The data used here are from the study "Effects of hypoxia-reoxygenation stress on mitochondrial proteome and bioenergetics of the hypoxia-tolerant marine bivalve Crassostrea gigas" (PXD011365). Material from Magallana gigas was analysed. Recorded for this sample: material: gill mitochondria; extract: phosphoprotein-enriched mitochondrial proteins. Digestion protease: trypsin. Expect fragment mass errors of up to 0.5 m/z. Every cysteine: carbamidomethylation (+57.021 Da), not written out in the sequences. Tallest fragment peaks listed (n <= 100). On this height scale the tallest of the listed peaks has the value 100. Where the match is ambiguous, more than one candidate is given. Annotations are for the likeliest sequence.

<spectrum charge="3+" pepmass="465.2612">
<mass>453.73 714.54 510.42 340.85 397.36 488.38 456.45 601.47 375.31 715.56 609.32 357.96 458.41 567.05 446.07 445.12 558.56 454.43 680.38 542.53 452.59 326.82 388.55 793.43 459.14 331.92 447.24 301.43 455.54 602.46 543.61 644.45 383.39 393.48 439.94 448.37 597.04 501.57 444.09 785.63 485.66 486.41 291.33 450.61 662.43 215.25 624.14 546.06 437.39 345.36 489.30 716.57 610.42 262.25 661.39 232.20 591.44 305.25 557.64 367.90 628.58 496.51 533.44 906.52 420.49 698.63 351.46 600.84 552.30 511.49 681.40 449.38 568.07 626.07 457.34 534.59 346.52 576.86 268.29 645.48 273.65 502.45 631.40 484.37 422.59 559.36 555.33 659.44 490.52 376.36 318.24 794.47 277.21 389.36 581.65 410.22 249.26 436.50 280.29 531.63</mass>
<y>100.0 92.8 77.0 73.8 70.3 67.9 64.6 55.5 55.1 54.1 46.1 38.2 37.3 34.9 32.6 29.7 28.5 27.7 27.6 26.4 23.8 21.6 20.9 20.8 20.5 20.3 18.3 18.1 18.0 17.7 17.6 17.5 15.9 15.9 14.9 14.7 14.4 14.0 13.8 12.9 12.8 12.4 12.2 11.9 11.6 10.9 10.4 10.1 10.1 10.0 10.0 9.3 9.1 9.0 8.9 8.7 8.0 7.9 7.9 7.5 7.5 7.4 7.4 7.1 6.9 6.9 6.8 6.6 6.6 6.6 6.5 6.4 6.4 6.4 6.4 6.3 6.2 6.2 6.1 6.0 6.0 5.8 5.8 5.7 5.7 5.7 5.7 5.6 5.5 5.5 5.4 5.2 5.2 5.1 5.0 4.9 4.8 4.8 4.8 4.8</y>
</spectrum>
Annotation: 453.73 is b8++, 714.54 is y6, 510.42 is b9++, 340.85 is b6++, 397.36 is b7++, 488.38 is y4, 601.47 is y5, 375.31 is y3, 715.56 is y6 13C, 609.32 is b5, 357.96 is y6++, 567.05 is b10++, 680.38 is b6, 793.43 is b7, 301.43 is y5++, 602.46 is y5 13C, 393.48 is y7++, 785.63 is y7, 489.30 is y4 13C, 610.42 is b5 13C, 262.25 is y2, 906.52 is b8, 681.40 is b6 13C, 376.36 is y3 13C, 794.47 is b7 13C
Assignment: EHENVALLLLDK, near certain, 99%
PTMs: none
Chemical formula: C62H104N16O20
Precursor error: +0.4 ppm
Matched intensity: 51%
Cleavages seen: 6 of 11
Observed mass: 1392.762 Da